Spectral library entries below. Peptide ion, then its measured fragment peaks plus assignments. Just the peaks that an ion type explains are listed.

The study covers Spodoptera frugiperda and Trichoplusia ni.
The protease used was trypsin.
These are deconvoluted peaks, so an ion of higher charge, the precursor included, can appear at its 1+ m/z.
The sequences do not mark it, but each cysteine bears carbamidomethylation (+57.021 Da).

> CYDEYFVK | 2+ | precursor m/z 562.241
296.106=999 (a2)
800.385=918 (y6)
408.140=382 (internal-YDE)
963.450=378 (y7)
147.113=338 (y1)
133.043=298 (a1)
246.182=254 (y2)
136.076=220 (immonium Y)
393.250=200 (y3)
685.354=181 (y5)
556.309=163 (y4)
120.081=151 (immonium F)
130.087=148 (y1-NH3)
439.129=124 (b3)
245.077=122 (internal-DE)
129.102=100 (y1-H2O)
324.102=93 (b2)
568.174=83 (b4)
553.233=79 (p-H2O++)
731.242=43 (b5)
713.226=39 (b5-H2O)
860.291=36 (b6-H2O)
Probability correct: 99%

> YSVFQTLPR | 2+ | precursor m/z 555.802
761.431=999 (y6)
860.500=458 (y7)
947.532=431 (y8)
614.362=411 (y5)
136.076=334 (immonium Y)
486.304=277 (y4)
223.108=183 (a2)
251.103=181 (b2)
332.161=167 (b3-H2O)
272.172=151 (y2)
233.092=121 (b2-H2O)
385.256=70 (y3)
120.081=63 (immonium F)
596.350=62 (y5-H2O)
255.145=57 (y2-NH3)
219.150=56 (internal-VF-CO)
276.135=49 (internal-FQ)
597.338=43 (y5-NH3)
215.139=36 (internal-TL)
175.119=35 (y1)
929.515=31 (y8-H2O)
350.172=30 (b3)
744.405=25 (y6-NH3)
247.144=21 (internal-VF)
743.414=21 (y6-H2O)
187.144=20 (internal-TL-CO)
Probability correct: 99%

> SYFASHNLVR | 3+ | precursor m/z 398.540
223.108=999 (a2)
136.076=795 (immonium Y)
725.406=761 (y6)
638.374=606 (y5)
796.443=438 (y7)
501.315=420 (y4)
120.081=354 (immonium F)
175.119=195 (y1)
943.511=187 (y8)
191.118=160 (internal-FA-CO)
219.113=94 (internal-FA)
251.105=82 (b2)
225.098=79 (internal-SH)
387.273=73 (y3)
354.201=56 (y6-H2O++)
274.188=52 (y2)
354.696=27 (y6-NH3++)
389.722=24 (y7-H2O++)
484.290=21 (y4-NH3)
158.093=21 (y1-NH3)
159.076=18 (internal-AS)
296.138=17 (internal-ASH)
228.137=16 (internal-NL)
Probability correct: 99%